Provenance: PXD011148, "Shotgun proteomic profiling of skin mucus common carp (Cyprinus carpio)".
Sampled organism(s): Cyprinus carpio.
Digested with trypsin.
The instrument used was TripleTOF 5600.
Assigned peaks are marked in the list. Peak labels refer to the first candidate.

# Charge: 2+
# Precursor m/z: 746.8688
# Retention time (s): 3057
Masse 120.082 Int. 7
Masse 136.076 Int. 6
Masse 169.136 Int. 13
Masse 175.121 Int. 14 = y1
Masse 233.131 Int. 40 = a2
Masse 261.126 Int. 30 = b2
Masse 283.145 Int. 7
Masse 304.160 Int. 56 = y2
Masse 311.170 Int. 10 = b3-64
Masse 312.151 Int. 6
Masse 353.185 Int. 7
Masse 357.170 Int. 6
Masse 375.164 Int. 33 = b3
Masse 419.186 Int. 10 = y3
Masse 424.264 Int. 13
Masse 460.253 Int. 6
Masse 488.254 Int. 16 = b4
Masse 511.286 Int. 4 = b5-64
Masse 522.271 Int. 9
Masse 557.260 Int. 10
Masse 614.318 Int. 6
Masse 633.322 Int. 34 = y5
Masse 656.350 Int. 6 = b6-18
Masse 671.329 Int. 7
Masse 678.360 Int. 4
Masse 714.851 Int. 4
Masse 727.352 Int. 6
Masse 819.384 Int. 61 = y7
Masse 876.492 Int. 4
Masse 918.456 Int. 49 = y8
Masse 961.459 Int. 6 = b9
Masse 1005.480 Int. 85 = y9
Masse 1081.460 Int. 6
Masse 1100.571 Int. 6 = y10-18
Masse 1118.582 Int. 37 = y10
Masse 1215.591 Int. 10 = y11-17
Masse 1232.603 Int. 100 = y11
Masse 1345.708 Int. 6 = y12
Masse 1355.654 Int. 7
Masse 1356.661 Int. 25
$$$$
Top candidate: M[+15.9949]INLSVADTIDER
Certainty: 0.99
Elemental formula: C61H105N17O24S
Bonds covered: 11 of 12
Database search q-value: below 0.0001
Neutral mass: 1491.723 Da
Residues whose order the peaks leave open: A7-D8